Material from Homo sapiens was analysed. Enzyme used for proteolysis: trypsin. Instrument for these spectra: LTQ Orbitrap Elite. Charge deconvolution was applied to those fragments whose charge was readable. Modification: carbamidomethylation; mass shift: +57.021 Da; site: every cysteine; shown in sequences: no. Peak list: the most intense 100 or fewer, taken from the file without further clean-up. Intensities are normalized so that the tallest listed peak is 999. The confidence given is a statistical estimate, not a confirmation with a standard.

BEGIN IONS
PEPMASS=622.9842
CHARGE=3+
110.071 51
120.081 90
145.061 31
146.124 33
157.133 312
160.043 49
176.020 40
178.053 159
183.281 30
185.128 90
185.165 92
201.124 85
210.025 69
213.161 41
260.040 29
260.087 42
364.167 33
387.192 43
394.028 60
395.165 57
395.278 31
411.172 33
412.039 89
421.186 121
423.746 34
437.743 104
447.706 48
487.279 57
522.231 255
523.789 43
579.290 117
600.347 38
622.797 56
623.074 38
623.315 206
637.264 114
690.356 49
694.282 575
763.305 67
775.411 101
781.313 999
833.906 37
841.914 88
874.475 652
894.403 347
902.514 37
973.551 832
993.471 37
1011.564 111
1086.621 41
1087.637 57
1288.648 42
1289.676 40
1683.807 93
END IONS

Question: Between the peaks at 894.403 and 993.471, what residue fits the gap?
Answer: The gap is 99.068, which matches valine (V), residue mass 99.068.

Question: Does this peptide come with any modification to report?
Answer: No modifications to list.

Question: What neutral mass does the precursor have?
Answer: It comes to 1865.931 Da, via (m/z − 1.00728) × 3.

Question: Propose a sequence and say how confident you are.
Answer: AIEQHPVVVISGDTGCGK [99%]

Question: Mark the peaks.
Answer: 781.313 y(8) | 973.551 b(9) | 874.475 b(8) | 694.282 y(7) | 894.403 y(9) | 157.133 a(2) | 522.231 y(5) | 421.186 y(4) | 579.290 b(5) | 637.264 y(6) | 437.743 b(8)++ | 775.411 b(7) | 185.165 VI-CO internal | 185.128 b(2) | 841.914 y(16)++ | 201.124 IS internal | 763.305 y(8)-H2O | 395.165 EQH internal | 487.279 b(9)++ | 110.071 imm(H) | 447.706 y(9)++ | 1288.648 y(13) | 260.087 SGD internal | 1086.621 b(10) | 213.161 VI internal | 993.471 y(10) | 364.167 y(3) | 145.061 SG internal

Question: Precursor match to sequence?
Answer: By calculation the m/z is 622.9841, which means an error of +0.1 ppm.